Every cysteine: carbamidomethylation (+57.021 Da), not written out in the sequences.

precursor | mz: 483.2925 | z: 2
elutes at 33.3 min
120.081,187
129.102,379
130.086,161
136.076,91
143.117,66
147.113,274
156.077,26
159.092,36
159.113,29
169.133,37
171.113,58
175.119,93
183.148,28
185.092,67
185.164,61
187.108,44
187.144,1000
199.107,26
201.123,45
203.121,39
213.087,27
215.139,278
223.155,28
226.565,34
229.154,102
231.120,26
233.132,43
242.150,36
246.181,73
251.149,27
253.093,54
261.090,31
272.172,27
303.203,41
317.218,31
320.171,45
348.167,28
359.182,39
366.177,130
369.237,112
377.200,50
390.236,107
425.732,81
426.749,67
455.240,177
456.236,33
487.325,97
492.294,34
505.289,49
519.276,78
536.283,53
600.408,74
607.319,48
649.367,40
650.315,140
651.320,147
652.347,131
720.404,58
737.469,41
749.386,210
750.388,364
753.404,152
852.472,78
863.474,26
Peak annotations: [(147.113, "y1 +K"), (246.181, "y2 +V"), (317.218, "y3 +A"), (487.325, "y5 +GI"), (600.408, "y6 +I"), (737.469, "y7 +H"), (369.237, "y7^2+"), (426.749, "y8^2+ +D"), (366.177, "b3 +IDH"), (536.283, "b5 +IG"), (649.367, "b6 +I"), (720.404, "b7 +A"), (129.102, "y1-H2O"), (130.086, "y1-NH3"), (229.154, "y2-NH3"), (348.167, "b3-H2O"), (201.123, "a2"), (242.150, "int GIA")]
Assignment: IDHIGIAVK (prob. 0.99)
Modifications: none; Formula: C44H76N12O12; Theoretical neutral mass: 964.5706 Da; Error: -0.1 ppm; Explained intensity: 29%; Neutral mass: 964.570 Da
Probable second peptide in the scan: TLVMESGVK/2 at m/z 482.26, with b2 215.139, y3 303.203, y4 390.236, y5 519.276, y6 650.315, y7 749.386

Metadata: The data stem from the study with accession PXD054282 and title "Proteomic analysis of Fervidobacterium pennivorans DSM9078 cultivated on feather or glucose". Sample organism: Fervidobacterium pennivorans DSM 9078. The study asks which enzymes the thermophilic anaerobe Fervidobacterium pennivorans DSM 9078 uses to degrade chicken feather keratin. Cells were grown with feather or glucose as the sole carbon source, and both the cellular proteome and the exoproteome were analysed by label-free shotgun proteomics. Experimental condition: strain: DSM 9078; genome: CP003260. The digest was prepared with trypsin. The experiment used Orbitrap Exploris 480 as its mass spectrometer.